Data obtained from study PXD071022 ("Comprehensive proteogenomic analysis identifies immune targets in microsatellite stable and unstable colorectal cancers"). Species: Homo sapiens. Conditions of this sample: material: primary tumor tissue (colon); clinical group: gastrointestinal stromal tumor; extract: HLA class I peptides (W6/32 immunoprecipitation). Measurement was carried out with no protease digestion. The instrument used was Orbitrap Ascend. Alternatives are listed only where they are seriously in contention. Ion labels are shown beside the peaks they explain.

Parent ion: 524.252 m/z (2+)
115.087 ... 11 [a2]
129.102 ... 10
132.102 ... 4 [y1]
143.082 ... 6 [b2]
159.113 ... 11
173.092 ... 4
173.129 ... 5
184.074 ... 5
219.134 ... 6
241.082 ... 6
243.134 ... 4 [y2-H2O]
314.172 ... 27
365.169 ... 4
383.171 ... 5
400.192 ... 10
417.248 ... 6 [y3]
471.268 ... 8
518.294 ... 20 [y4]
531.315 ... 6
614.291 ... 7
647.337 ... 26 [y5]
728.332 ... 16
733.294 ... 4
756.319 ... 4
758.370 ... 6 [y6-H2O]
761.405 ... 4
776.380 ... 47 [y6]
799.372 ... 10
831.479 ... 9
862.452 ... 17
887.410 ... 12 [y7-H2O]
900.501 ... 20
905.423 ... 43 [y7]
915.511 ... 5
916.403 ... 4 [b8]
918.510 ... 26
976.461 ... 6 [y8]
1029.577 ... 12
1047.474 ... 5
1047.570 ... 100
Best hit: AAEEETREL, 99%
Modifications: none
Chemical formula: C42H70N12O19
Intensity explained: 36%
Species: Homo sapiens
Observed mass: 1046.489 Da